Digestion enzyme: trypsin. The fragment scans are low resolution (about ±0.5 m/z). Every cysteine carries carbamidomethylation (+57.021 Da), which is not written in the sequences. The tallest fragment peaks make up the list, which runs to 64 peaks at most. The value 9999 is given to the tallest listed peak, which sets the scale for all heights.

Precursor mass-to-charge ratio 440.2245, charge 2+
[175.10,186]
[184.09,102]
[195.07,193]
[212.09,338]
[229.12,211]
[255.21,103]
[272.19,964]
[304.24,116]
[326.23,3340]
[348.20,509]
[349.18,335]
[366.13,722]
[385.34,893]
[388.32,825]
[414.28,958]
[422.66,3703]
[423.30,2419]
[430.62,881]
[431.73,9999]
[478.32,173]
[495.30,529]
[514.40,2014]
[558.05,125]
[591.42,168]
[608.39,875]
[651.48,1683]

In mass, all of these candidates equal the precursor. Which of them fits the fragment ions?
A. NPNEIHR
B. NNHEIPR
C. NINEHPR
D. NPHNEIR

Option B: NNHEIPR. Matches (b and y ions) = 3 for A, 11 for B, 5 for C and 3 for D.

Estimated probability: 99%
Peak identities:
* 326.23 = y5++
* 514.40 = y4
* 651.48 = y5
* 272.19 = y2
* 385.34 = y3
* 608.39 = b5
* 366.13 = b3
* 495.30 = b4
* 348.20 = b3-H2O
* 212.09 = b2-NH3
* 229.12 = b2